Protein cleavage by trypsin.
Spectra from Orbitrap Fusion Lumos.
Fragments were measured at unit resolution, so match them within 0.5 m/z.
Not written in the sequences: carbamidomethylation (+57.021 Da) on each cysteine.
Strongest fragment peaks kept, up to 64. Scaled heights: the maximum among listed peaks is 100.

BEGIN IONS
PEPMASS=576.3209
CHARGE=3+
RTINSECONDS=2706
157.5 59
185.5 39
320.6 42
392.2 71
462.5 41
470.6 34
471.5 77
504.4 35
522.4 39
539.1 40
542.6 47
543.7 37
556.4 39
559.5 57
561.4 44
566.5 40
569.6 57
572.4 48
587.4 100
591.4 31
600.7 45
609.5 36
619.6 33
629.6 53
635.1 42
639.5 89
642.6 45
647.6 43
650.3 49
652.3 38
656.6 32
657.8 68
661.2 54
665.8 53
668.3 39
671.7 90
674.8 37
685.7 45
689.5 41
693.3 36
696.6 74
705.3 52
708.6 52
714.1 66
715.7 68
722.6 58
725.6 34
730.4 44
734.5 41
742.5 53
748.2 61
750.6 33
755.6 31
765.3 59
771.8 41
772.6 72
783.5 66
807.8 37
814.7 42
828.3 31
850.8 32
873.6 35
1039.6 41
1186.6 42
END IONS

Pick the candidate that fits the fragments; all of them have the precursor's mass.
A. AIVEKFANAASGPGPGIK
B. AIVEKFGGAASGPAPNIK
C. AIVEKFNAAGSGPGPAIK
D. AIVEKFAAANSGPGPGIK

Chosen: B (AIVEKFGGAASGPAPNIK). Matching the b and y ions to the spectrum gives 12 for A, 16 for B, 14 for C and 9 for D.

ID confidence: very strong, 99%
What each peak is: 471.5 is y4, 542.6 is y5, 639.5 is y6, 696.6 is y7, 722.6 is y15(2+), 734.5 is b16(2+), 783.5 is y8, 873.6 is b9, 1039.6 is y12, 1186.6 is y13